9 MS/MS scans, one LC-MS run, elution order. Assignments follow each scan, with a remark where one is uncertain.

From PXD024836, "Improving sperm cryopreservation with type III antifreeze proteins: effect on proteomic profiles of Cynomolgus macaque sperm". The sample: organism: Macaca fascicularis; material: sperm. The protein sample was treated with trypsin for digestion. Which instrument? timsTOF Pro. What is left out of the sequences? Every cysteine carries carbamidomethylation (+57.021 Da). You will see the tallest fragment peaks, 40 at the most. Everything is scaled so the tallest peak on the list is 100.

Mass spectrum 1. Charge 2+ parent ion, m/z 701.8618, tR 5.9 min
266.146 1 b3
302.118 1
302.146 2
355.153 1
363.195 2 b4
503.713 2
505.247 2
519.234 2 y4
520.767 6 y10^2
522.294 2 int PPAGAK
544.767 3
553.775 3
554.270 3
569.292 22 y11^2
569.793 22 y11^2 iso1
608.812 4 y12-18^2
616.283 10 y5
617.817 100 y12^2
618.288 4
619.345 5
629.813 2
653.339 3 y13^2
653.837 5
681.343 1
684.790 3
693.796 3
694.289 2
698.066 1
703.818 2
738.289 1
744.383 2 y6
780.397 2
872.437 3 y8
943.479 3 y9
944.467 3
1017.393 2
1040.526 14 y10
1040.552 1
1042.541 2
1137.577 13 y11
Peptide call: PAPPPAGAKPQEDK (near certain)
Stretches of unproven order: G7-A8, Q11-K14

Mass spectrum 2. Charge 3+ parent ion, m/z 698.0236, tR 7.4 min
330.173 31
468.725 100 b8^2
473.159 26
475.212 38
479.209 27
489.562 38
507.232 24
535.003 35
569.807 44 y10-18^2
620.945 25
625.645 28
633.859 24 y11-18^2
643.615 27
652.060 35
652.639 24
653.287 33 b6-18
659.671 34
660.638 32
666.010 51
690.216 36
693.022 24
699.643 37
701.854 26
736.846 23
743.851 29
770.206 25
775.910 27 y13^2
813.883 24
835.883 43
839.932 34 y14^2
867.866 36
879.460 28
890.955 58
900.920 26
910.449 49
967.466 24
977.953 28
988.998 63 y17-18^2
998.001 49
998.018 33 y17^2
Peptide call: PSQTQEHKPSTQNLQLQK (toss-up)

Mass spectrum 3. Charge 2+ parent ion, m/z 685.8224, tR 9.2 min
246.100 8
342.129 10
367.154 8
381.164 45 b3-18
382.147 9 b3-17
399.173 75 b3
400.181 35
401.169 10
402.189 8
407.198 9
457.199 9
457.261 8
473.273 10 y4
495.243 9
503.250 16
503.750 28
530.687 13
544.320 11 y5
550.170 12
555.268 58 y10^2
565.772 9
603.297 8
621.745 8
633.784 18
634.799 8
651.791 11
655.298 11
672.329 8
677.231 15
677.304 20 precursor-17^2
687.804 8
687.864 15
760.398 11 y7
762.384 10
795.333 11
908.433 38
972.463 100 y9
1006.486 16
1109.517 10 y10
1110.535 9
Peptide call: NFHPDSEAAINR (likely)

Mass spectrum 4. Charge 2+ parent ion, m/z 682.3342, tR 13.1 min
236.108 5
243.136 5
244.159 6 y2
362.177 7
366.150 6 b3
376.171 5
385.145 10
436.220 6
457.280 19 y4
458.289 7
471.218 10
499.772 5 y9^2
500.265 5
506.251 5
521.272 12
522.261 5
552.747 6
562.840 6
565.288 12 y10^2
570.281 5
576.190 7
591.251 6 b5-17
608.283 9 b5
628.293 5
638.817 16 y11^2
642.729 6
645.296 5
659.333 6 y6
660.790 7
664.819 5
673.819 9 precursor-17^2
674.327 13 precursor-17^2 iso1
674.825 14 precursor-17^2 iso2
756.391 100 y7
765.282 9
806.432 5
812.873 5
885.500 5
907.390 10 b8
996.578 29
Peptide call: SFMNKPSDGRPK (very likely)
Stretches of unproven order: N4-K5, S7-D8, G9-R10, P11-K12

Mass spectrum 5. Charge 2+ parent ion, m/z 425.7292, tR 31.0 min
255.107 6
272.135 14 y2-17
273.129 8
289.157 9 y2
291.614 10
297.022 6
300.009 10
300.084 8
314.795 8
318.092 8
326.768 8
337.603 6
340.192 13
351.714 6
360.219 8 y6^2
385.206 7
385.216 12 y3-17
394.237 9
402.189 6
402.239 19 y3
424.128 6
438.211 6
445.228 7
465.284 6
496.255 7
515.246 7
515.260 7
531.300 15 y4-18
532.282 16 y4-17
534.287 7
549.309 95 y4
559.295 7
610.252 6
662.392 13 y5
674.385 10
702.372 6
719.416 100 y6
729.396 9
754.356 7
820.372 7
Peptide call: MGIFLNR (near certain)
Stretches of unproven order: N6-R7

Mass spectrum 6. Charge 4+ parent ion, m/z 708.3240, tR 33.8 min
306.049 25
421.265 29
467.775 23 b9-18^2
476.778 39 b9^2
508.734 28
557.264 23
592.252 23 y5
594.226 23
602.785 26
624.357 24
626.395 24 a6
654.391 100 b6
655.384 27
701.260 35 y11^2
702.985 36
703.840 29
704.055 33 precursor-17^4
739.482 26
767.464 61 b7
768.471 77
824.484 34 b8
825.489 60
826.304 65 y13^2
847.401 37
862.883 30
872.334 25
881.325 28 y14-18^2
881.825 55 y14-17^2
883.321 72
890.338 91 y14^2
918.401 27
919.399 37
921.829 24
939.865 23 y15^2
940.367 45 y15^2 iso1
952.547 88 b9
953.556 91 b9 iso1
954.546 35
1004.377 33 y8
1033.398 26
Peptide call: IRPISSIGQVQSYMEHHCN(+0.98)NSTDR (likely); else IRPISSIGQVQSYMEHHCNN(+0.98)STDR (long shot)
These differ only in where the modification sits.

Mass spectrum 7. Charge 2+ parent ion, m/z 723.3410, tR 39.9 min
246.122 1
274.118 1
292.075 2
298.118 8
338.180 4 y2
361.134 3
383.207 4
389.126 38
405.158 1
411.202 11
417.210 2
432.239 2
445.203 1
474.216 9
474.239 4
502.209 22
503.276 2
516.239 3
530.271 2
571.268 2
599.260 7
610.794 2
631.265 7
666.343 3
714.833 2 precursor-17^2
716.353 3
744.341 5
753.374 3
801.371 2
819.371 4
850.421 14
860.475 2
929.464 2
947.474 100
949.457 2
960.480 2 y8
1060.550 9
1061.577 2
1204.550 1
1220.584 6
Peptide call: IDCPHTGIVDYR (long shot)

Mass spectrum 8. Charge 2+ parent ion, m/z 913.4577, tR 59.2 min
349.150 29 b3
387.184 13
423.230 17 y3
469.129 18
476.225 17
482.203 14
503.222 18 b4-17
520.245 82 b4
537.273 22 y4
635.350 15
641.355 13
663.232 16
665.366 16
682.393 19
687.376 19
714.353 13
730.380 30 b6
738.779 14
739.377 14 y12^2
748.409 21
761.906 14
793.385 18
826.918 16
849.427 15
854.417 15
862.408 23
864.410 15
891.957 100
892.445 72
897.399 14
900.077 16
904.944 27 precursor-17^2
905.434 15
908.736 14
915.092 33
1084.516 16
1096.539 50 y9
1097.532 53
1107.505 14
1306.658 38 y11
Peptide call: YGQK(+43.01)PLPFDSLNTFR (toss-up)

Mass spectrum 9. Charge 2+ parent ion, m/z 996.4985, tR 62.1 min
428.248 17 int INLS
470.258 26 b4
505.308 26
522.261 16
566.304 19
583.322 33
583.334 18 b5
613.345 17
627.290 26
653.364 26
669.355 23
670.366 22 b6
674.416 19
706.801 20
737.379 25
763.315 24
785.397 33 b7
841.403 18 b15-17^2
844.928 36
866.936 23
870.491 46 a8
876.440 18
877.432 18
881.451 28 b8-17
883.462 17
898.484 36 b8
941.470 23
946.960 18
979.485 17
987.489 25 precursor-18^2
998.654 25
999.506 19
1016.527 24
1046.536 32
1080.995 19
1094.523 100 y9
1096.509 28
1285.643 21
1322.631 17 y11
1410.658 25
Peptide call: IEINLSDIPEGK(+43.01)NMTFK (long shot); else IEINLSDIPEGKNMTFK(+43.01) (long shot)
These differ only in where the modification sits.